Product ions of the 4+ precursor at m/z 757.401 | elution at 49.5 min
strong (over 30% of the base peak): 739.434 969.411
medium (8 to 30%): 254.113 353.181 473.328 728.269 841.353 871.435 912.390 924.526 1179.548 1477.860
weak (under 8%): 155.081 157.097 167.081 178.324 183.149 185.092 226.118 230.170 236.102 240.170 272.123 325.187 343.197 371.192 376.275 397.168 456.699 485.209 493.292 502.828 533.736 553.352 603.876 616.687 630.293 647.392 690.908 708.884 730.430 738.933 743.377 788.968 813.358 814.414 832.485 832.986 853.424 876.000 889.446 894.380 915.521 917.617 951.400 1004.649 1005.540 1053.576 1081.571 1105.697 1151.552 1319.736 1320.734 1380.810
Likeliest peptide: [+229.1629]-S[+79.9663]SEDLAGPLPSSVPSSTTSSK[+229.1629]PK[+229.1629]
Certainty: 0.80
Alternative assignments: [+229.1629]-SS[+79.9663]EDLAGPLPSSVPSSTTSSK[+229.1629]PK[+229.1629], probability 0.15
Too few site-determining ions to place the modification firmly.
From protein: SH2B adapter protein 1 (Sh2b1, Q91ZM2) | Protein positions: 126-148 | Protein's organism: Mus musculus | Measured neutral mass: 3025.575 Da
Ion assignments for the first candidate: {"internal-GP": 155.081, "internal-PS-CO": 157.097, "internal-PS-H2O": 167.081, "internal-PS": 185.092, "internal-AGP": 226.118, "whole tag": 230.170, "internal-PSS-H2O": 254.113, "internal-PSS": 272.123, "internal-PSSV": 371.192, "y1": 376.275, "b1": 397.168, "y2": 473.328, "y10^3+": 493.292, "y5^2+": 502.828, "y6^2+": 553.352, "y7^2+": 603.876, "y14^3+": 616.687, "b4-H3PO4": 630.293, "y8^2+": 647.392, "y9^2+": 690.908, "b4": 728.269, "y10-H2O^2+": 730.430, "y10^2+": 739.434, "b5-H3PO4": 743.377, "y11^2+": 788.968, "a5": 813.358, "b6-H3PO4": 814.414, "y12^2+": 832.485, "y12^2+ iso1": 832.986, "b5": 841.353, "b7-H3PO4": 871.435, "y13^2+": 876.000, "b6-H2O": 894.380, "b6": 912.390, "y14-H2O^2+": 915.521, "y4": 917.617, "y14^2+": 924.526, "b7-H2O": 951.400, "b7": 969.411, "y5": 1004.649, "b9-H3PO4": 1081.571, "y6": 1105.697, "a9": 1151.552, "b9": 1179.548, "y9": 1380.810, "y10": 1477.860}

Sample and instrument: The sample derives from Mus musculus. Conditions of this sample: strain: C57BL/6J; material: quadriceps muscle; extract: TiO2 phosphopeptide enrichment (acetyl-lysine flow-through); sex: female; mixed groups: young, aged, aged + Corylin, pooled reference. Proteolysis was carried out with trypsin. Run on Orbitrap Fusion Lumos.